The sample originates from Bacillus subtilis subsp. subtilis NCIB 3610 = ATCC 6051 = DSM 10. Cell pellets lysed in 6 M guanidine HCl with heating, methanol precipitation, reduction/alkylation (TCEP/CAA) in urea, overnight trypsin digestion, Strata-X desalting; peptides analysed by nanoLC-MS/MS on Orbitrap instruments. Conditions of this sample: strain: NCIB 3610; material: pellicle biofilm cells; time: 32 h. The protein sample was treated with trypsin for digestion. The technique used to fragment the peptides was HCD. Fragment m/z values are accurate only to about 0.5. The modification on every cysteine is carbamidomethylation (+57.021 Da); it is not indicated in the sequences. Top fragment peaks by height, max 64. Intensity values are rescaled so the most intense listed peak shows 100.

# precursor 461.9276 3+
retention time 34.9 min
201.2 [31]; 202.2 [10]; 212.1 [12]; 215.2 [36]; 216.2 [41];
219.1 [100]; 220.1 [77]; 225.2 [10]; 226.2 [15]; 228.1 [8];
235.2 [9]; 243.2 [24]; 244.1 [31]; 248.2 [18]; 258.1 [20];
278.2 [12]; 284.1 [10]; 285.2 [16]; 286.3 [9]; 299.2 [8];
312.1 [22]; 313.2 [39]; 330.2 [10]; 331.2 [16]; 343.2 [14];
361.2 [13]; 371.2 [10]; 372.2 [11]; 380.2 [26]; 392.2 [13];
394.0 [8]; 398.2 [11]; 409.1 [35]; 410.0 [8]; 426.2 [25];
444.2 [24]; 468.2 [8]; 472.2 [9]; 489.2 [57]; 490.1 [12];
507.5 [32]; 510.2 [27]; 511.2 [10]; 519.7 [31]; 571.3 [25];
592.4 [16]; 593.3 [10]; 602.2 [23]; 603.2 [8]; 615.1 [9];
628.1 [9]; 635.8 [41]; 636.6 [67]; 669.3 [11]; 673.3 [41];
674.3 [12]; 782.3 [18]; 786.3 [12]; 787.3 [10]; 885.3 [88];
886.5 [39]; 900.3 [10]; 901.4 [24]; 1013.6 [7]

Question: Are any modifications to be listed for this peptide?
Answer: No, none to report.

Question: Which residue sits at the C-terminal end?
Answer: K, that is, lysine.

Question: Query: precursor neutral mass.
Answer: That works out to 1382.761 Da: (m/z − 1.00728) × 3.

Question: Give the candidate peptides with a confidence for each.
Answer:
- LSGIKPADLPNMK - confident, 99%

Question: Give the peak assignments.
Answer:
201.2,b2+
258.1,b3+
278.2,y2+
343.2,a4+
371.2,b4+
392.2,y3+
472.2,y4-NH3+
489.2,y4+
490.1,y4+ isotope
507.5,y9++
592.4,y11++
602.2,y5+
603.2,y5+ isotope
635.8,y12++
782.3,b8+
885.3,y8+
886.5,y8+ isotope
1013.6,y9+

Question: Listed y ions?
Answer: y2, y3, y4, y5, y8, y9, y11 and y12.

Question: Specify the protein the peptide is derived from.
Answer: Assimilatory nitrate reductase electron transfer subunit (nasB, P42433), residues 585 to 597.

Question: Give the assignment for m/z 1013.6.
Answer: m/z 1013.6: y9+, the last 9 residues (KPADLPNMK), charge 1+.